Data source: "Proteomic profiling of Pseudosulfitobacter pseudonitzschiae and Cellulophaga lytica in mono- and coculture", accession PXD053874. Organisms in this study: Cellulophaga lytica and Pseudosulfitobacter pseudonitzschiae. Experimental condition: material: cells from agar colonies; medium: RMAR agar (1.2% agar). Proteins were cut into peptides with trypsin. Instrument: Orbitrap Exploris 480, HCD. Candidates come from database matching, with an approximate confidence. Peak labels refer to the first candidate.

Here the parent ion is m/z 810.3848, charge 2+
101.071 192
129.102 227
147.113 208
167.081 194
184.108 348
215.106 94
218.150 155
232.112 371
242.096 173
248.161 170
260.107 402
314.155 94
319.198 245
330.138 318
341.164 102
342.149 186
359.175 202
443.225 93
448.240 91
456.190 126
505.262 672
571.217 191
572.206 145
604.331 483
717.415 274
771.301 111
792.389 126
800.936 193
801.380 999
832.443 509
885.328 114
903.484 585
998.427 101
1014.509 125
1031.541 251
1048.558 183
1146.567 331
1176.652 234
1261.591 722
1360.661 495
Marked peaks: a1 at 101.071 | y1-18 at 129.102 | y1 at 147.113 | y2 at 218.150 | a2 at 232.112 | b2-18 at 242.096 | b2 at 260.107 | y3 at 319.198 | b3-18 at 341.164 | b3-17 at 342.149 | b3 at 359.175 | y4 at 448.240 | b4-18 at 456.190 | y5 at 505.262 | b5-18 at 571.217 | b5-17 at 572.206 | y6 at 604.331 | y7 at 717.415 | b7-17 at 771.301 | precursor-18^2 at 801.380 | y8 at 832.443 | y9 at 903.484 | b9-18 at 998.427 | y10-17 at 1014.509 | y10 at 1031.541 | y11 at 1146.567 | y12 at 1261.591 | y13 at 1360.661
Proposed sequence: QMVDDQADIVGETAK
Confidence: 99%
Also possible: -
Mods: none; Elemental formula: C66H110N18O27S; Precursor error: +2.6 ppm; Share of listed intensity explained: 80%; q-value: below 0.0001; Taxon: Cellulophaga lytica; Stretches of unproven order: Q1-M2